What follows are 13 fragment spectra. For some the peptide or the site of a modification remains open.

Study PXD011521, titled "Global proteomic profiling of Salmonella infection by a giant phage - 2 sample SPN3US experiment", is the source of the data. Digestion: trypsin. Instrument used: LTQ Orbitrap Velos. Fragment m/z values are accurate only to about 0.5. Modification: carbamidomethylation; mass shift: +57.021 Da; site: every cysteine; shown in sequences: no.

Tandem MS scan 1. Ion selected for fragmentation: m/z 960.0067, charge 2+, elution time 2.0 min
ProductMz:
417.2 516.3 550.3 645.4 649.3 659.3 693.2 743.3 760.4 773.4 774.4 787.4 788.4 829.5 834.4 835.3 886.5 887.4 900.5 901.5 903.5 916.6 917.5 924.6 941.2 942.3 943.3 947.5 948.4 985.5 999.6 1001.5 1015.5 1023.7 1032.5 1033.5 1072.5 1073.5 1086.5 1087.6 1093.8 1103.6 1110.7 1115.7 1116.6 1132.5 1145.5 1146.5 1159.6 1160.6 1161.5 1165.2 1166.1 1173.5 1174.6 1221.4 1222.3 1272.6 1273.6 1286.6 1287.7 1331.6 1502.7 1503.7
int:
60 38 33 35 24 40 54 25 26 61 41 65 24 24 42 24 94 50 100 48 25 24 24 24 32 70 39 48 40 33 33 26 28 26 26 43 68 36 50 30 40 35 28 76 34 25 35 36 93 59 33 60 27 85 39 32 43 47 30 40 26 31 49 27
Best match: FEINE[Methyl]LSSVIQEVLER
Confidence: 0.45
Also possible: FE[Methyl]INELSSVIQEVLER [0.40]
Fragment ions, taking the likeliest candidate: 886.5 = y7 | 1159.6 = y10 | 1072.5 = y9 | 773.4 = y6 | 417.2 = y3 | 1160.6 = y10 isotope | 887.4 = y7 isotope | 1502.7 = b13 | 1272.6 = y11 | 1033.5 = b9 | 516.3 = y4 | 1073.5 = y9 isotope | 1146.5 = b10 | 645.4 = y5 | 985.5 = y8 | 1273.6 = y11 isotope | 1015.5 = b9-H2O | 1503.7 = b13 isotope | 760.4 = b6 | 743.3 = b6-NH3 | 917.5 = b8-NH3 | 829.5 = b7-H2O

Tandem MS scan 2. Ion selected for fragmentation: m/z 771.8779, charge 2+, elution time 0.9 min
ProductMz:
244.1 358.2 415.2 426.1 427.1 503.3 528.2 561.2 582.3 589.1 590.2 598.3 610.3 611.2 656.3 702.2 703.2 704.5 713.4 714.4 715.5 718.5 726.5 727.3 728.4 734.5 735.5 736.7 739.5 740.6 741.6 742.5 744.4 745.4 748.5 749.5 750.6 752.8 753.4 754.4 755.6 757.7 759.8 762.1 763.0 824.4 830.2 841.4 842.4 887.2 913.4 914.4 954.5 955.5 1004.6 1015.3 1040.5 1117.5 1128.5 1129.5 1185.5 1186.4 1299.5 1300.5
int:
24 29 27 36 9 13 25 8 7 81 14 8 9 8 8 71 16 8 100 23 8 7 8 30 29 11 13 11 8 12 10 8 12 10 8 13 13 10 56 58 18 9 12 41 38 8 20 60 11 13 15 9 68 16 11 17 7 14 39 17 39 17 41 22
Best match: E[Dehydrated]NEAYLQGQLGNPK
Confidence: 0.80
Also possible: ENE[Dehydrated]AYLQGQLGNPK [0.10]
Fragment ions, taking the likeliest candidate: 713.4 = y7 | 589.1 = b5 | 702.2 = b6 | 954.5 = y9 | 841.4 = y8 | 1299.5 = b12 | 1185.5 = b11 | 1128.5 = b10 | 426.1 = b4 | 358.2 = y3 | 415.2 = y4 | 528.2 = y5 | 244.1 = y2 | 714.4 = y7 isotope | 1300.5 = b12 isotope | 830.2 = b7 | 1186.4 = b11 isotope | 1129.5 = b10 isotope | 1015.3 = b9 | 955.5 = y9 isotope | 703.2 = b6 isotope | 590.2 = b5 isotope | 1117.5 = y10 | 887.2 = b8 | 842.4 = y8 isotope | 427.1 = b4 isotope | 561.2 = a5 | 824.4 = y8-NH3 | 656.3 = y6

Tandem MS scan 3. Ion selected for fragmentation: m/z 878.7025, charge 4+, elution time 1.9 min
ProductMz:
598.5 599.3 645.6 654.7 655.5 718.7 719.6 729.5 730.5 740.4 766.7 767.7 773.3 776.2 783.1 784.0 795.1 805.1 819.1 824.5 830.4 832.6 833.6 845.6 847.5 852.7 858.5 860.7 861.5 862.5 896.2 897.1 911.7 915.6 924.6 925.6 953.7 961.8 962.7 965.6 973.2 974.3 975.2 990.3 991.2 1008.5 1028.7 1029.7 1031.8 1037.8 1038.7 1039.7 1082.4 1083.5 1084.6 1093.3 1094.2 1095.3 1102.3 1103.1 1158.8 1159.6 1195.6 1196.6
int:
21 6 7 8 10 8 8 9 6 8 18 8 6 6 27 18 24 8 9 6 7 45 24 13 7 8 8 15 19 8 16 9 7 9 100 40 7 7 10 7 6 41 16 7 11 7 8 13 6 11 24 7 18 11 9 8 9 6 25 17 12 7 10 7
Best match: ALDHQDVFGVLLQQVGTTGEIHDYSALITELK at M+1
Confidence: 0.50
Also possible: ALDHQDVFGVLLQQ[Deamidated]VGTTGEIHDYSALITELK [0.25]; ALDHQDVFGVLLQ[Deamidated]QVGTTGEIHDYSALITELK [0.05]
Fragment ions, taking the likeliest candidate: 924.6 = y17++ | 832.6 = b15++ | 974.3 = y18++ | 783.1 = b14++ | 1102.3 = y20++ | 795.1 = y14++ | 598.5 = b11++ | 1082.4 = b10 | 896.2 = y16++ | 845.6 = y15++ | 1158.8 = y21++ | 1083.5 = b10 isotope | 1195.6 = b11 | 1196.6 = b11 isotope

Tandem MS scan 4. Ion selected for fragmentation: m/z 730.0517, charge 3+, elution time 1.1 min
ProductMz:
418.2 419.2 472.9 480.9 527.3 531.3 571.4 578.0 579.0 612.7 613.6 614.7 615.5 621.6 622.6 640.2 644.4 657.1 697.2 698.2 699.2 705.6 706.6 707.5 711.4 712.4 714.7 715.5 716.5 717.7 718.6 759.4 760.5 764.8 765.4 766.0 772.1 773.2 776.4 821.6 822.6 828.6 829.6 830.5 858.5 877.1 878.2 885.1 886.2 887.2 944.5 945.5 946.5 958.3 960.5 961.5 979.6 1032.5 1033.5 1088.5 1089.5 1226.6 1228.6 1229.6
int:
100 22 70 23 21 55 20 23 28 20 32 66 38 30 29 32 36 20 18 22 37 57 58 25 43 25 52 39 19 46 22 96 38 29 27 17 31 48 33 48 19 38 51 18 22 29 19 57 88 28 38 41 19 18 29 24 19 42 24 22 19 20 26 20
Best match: no confident match

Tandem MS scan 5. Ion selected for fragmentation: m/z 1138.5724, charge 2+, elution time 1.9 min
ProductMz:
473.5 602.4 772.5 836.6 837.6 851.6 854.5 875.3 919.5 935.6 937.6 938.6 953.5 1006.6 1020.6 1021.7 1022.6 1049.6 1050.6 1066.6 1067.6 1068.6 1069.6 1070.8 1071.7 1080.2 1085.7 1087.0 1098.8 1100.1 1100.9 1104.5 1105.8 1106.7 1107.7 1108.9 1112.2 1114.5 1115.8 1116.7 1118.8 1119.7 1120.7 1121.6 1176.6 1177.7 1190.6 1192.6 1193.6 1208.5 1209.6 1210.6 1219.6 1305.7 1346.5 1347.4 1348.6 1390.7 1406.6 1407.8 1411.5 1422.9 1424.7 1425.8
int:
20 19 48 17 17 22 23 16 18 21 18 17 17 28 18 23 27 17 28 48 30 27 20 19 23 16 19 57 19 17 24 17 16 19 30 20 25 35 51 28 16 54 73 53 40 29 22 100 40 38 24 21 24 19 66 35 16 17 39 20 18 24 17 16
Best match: NTPVSELITLGESM[Dioxidation]GLENLAR
Confidence: 0.40
Fragment ions: 772.5 = y7 | 1208.5 = y11 | 1107.7 = b11-H2O | 1050.6 = b10-H2O | 1022.6 = y9 | 1422.9 = y13 | 1209.6 = y11 isotope | 854.5 = b8 | 1190.6 = y11-H2O | 935.6 = y8 | 473.5 = y4 | 602.4 = y5 | 937.6 = b9-H2O | 836.6 = b8-H2O

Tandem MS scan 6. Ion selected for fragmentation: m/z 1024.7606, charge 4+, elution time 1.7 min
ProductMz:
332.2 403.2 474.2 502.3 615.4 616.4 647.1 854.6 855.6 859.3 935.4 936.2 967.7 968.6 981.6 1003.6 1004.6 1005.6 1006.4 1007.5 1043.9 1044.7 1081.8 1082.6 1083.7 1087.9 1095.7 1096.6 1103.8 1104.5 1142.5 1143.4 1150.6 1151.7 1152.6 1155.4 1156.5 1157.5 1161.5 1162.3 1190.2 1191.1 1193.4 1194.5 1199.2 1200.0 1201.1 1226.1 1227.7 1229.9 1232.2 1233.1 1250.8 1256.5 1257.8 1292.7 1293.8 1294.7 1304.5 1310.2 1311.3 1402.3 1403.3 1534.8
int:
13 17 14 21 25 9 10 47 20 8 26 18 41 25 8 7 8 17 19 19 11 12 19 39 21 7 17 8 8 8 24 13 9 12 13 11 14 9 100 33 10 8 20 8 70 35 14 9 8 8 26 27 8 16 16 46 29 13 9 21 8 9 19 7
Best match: APYAVIGDATEEQHLSLHDNHFDNQPIDLPLDVLLGK at M+1
Confidence: 0.50
Also possible: APYAVIGDATEEQ[Deamidated]HLSLHDNHFDNQPIDLPLDVLLGK [0.20]; APYAVIGDATEEQHLSLHDN[Deamidated]HFDNQPIDLPLDVLLGK [0.05]
Fragment ions, taking the likeliest candidate: 854.6 = y8 | 1292.7 = y12 | 967.7 = y9 | 1082.6 = y10 | 1293.8 = y12 isotope | 935.4 = b25+++ | 968.6 = y9 isotope | 615.4 = b6 | 502.3 = b5 | 1083.7 = y10 isotope | 855.6 = y8 isotope | 403.2 = b4 | 474.2 = a5 | 332.2 = b3 | 647.1 = y12++ | 616.4 = b6 isotope | 1402.3 = b25++ | 1103.8 = y29+++ | 1250.8 = y22++ | 1534.8 = y14

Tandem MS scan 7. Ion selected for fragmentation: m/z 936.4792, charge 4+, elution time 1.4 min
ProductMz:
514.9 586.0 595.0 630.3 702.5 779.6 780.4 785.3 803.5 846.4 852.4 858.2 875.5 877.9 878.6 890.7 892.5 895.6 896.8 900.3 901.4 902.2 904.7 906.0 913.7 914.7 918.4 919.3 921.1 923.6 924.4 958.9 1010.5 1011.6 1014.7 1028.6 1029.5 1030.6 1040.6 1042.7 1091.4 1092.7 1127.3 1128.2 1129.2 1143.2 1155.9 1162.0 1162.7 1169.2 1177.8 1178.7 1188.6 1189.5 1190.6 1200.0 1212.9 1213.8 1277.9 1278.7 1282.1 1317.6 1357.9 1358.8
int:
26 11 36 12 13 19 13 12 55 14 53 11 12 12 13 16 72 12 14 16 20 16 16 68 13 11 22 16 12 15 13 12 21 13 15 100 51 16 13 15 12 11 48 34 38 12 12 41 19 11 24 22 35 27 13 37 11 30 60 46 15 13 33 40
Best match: GNVVNLSLGFSHPVDHQ[Deamidated]LPAGITAECPTQTEIVLK
Confidence: 0.25
Also possible: GN[Deamidated]VVNLSLGFSHPVDHQLPAGITAECPTQTEIVLK [0.20]; GNVVN[Deamidated]LSLGFSHPVDHQLPAGITAECPTQTEIVLK [0.20]; GNVVNLSLGFSHPVDHQLPAGITAECPTQTEIVLK at M+1 [0.15]
Fragment ions, taking the likeliest candidate: 1028.6 = y9 | 852.4 = b25+++ | 1029.5 = y9 isotope | 1162.0 = y21++ or b33+++ | 1129.2 = b32+++ | 1200.0 = b34+++ | 595.0 = y10++ | 1188.6 = y10 | 1357.9 = b26++ | 1213.8 = b24++ | 1189.5 = y10 isotope | 514.9 = y9++ | 1010.5 = y9-H2O | 1042.7 = b20++ | 1011.6 = y9-H2O isotope | 1317.6 = y11 | 702.5 = y6 | 958.9 = b18++ | 1091.4 = b31+++ | 1169.2 = b23-H2O++

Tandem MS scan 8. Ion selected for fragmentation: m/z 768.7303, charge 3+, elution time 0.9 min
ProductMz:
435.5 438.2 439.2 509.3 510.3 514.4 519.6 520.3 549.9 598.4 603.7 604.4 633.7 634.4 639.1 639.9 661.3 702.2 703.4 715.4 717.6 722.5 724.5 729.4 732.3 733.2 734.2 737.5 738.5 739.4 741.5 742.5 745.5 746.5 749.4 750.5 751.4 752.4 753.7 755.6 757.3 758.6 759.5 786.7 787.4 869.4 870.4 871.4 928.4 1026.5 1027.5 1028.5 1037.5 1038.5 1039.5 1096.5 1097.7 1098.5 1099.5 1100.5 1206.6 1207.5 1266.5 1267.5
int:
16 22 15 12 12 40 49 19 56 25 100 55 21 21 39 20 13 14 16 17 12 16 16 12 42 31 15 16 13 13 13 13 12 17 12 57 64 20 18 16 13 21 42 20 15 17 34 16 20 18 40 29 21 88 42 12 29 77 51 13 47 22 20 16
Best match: FGQQEAAPVVAPAPAPAPEVQ[Deamidated]TK
Confidence: 0.75
Fragment ions: 603.7 = y12++ | 1038.5 = y10 | 1098.5 = b11 | 549.9 = b11++ | 1099.5 = b11 isotope | 1206.6 = y12 | 1039.5 = y10 isotope | 732.3 = b7 | 1027.5 = b10 | 639.1 = y13++ | 870.4 = y8 | 1028.5 = b10 isotope | 598.4 = b12++ | 1207.5 = y12 isotope | 928.4 = b9 | 871.4 = y8 isotope | 702.2 = y6 | 661.3 = b6 | 757.3 = b16-H2O++

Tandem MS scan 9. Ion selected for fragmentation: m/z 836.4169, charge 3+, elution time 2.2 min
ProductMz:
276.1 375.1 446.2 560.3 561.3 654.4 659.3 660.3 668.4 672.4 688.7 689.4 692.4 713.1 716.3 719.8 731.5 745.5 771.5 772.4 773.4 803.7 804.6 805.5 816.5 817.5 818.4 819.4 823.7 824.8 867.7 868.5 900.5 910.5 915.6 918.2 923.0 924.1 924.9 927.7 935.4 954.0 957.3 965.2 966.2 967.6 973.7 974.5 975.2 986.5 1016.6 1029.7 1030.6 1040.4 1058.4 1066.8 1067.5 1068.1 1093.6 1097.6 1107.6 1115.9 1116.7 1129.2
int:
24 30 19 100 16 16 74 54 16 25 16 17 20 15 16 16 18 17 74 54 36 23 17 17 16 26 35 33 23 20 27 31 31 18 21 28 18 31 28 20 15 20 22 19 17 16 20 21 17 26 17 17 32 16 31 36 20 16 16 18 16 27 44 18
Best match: VDTGSVLVESAGE[Methyl]TM[Oxidation]NNIVDAVTR
Confidence: 0.80
Fragment ions: 771.5 = b8 | 1116.7 = b22++ | 1066.8 = b21++ | 1058.4 = b11 | 900.5 = b9 | 375.1 = y3 | 672.4 = b7 | 276.1 = y2 | 915.6 = b18-H2O++ | 446.2 = y4 | 965.2 = b19-H2O++ | 975.2 = y18++ | 1107.6 = b22-H2O++ | 1068.1 = y20++ | 654.4 = b7-H2O

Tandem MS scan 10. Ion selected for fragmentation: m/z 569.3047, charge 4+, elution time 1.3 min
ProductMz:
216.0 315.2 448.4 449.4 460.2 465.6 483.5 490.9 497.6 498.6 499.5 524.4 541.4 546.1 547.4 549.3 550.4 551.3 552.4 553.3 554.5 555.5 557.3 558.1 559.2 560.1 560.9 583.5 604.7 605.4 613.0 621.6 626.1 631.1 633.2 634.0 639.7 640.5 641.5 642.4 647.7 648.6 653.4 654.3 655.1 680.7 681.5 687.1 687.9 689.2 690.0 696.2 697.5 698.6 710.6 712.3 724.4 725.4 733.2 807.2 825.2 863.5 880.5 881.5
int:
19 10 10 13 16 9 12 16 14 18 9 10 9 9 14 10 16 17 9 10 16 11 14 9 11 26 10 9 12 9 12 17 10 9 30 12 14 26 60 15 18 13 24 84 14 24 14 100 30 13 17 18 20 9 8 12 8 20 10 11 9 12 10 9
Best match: TNVPHIYAIGDIVGQPMLAHK
Confidence: 0.70
Also possible: TNVPHIFAIGDIVGQPM[Oxidation]LAHK [0.15]
Fragment ions, taking the likeliest candidate: 687.1 = y19+++ | 654.3 = y18+++ | 633.2 = y12++ | 725.4 = y14++ or y20+++ | 697.5 = b13++ | 216.0 = b2 | 696.2 = y6 | 647.7 = b12++ | 690.0 = y13++ | 547.4 = y10++ | 863.5 = y16++ or y8-H2O | 807.2 = y15++ | 549.3 = b5 | 315.2 = b3

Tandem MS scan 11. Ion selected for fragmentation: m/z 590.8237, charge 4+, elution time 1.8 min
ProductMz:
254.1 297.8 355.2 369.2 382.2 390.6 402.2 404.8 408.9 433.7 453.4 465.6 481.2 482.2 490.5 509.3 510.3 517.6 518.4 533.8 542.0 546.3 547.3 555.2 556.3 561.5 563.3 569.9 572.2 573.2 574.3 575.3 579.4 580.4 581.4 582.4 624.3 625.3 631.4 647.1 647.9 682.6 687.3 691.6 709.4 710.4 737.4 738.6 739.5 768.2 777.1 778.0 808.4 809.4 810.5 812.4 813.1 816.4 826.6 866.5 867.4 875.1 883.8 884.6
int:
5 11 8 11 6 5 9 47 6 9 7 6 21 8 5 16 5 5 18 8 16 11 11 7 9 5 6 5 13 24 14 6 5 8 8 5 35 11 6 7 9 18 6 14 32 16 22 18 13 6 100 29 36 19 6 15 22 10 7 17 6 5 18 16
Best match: RPQVLDVPYLLSIQ[Deamidated]LDSFQK
Confidence: 0.95
Fragment ions: 777.1 = y13++ | 404.8 = b7++ | 808.4 = b7 | 624.3 = y5 | 709.4 = b6 | 737.4 = y6 | 481.2 = b4 | 809.4 = b7 isotope | 883.8 = y15++ | 866.5 = y7 | 710.4 = b6 isotope | 509.3 = y4 | 812.4 = b14++ | 691.6 = b12++ | 625.3 = y5 isotope | 369.2 = y6++ | 297.8 = b5++ | 647.9 = b11++ | 433.7 = y7++ | 581.4 = y10-H2O++ | 533.8 = y9++ | 482.2 = b4 isotope | 355.2 = b6++ | 826.6 = y14++ | 867.4 = y7 isotope | 382.2 = b3 | 510.3 = y4 isotope | 254.1 = b2

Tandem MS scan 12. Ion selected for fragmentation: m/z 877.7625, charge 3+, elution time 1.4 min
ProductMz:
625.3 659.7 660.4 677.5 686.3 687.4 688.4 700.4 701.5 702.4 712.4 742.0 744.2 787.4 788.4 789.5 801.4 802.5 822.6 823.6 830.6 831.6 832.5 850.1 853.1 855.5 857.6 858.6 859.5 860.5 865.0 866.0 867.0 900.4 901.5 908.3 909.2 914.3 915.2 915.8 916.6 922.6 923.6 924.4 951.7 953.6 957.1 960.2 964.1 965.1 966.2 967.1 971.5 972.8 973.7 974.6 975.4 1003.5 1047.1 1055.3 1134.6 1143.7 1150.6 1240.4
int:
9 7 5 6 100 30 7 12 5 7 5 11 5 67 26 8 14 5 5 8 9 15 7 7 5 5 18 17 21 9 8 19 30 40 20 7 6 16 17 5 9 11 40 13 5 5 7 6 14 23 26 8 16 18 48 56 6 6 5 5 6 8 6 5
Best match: NH[Oxidation]DTGVSPVFAGGIEYAITPEIATR
Confidence: 0.20
Also possible: NHDTGVSP[Oxidation]VFAGGIEYAITPEIATR [0.15]
Fragment ions, taking the likeliest candidate: 686.3 = y6 | 787.4 = y7 | 973.7 = b19++ | 900.4 = y8 | 687.4 = y6 isotope | 788.4 = y7 isotope | 901.5 = y8 isotope | 971.5 = y9 | 1134.6 = y10

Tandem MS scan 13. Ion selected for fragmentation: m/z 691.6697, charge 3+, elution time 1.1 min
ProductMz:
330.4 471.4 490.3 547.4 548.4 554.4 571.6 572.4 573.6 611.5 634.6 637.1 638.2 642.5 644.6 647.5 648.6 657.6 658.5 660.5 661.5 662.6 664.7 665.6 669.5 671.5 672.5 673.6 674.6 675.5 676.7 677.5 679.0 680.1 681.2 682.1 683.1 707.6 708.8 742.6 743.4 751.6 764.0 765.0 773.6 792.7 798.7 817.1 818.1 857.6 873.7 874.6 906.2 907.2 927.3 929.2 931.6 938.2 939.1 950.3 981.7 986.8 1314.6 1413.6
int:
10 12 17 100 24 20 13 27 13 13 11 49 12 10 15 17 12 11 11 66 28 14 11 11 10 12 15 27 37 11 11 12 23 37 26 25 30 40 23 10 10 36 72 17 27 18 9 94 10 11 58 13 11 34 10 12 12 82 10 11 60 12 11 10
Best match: VEVE[Methyl]TPEENTGDVIGDLSR
Confidence: 0.55
Also possible: VE[Methyl]VETPEENTGDVIGDLSR [0.35]
Fragment ions, taking the likeliest candidate: 547.4 = y5 | 764.0 = b14++ | 660.5 = y6 | 873.7 = y16++ | 707.6 = b13++ | 751.6 = y14++ | 661.5 = y6 isotope | 572.4 = b5 | 548.4 = y5 isotope | 554.4 = b5-H2O | 792.7 = b15++ | 490.3 = y4 | 573.6 = b5 isotope | 931.6 = y9 | 471.4 = b4 | 1314.6 = b12 | 857.6 = y8-NH3 | 950.3 = b18++ | 927.3 = b8 | 742.6 = y14-H2O++ or y7-NH3 | 669.5 = b6 | 1413.6 = b13